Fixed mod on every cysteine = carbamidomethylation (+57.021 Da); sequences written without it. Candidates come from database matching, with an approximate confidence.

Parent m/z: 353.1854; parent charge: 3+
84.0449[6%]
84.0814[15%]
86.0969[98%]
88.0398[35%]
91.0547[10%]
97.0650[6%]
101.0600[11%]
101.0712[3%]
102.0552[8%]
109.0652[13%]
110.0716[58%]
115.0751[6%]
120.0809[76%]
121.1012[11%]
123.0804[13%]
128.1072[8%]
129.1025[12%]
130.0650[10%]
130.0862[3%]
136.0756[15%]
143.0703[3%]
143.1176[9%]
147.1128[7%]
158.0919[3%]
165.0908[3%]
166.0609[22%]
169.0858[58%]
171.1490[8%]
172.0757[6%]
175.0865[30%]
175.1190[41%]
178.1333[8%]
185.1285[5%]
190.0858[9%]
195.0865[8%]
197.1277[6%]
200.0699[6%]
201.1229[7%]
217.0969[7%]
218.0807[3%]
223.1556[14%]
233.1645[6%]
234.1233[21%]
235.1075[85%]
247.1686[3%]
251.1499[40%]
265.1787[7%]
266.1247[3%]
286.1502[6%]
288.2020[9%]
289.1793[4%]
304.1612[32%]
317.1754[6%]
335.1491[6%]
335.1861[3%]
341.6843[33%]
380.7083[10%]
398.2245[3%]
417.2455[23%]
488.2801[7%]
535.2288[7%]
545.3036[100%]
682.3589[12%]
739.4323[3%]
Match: DFLHGALER
Assignment confidence: 99%
Mods: none; Formula: C47H72N14O14; Calculated monoisotopic mass: 1056.5352 Da; Precursor mass error: -0.8 ppm; From protein: Protein unc-13 homolog A (Unc13a, Q4KUS2); Protein positions: 1171-1179; Organism: Mus musculus; Precursor neutral mass: 1056.534 Da; Order not shown by the fragments: D1-F2
Annotation:
84.0449 → imm. E-H2O
86.0969 → imm. L/I
88.0398 → a1
102.0552 → imm. E
110.0716 → imm. H
120.0809 → imm. F
158.0919 → y1-NH3
175.1190 → y1
185.1285 → int. AL
195.0865 → int. HG
223.1556 → int. LH-CO
235.1075 → a2
251.1499 → int. LH
266.1247 → int. HGA
286.1502 → y2-H2O
304.1612 → y2
341.6843 → y6 2+
398.2245 → y7 2+
417.2455 → y3
488.2801 → y4
545.3036 → y5
682.3589 → y6

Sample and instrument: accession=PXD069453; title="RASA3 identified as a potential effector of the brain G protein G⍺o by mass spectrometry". This one is from Mus musculus. Sample details: material: whole brain lysate immunoprecipitate; treatment: anti-Gαo IP, GDP; dose: 100 µM nucleotide; extract: gel plug in-gel tryptic digest. The proteins had been digested by trypsin. Spectrometer: Q Exactive Plus.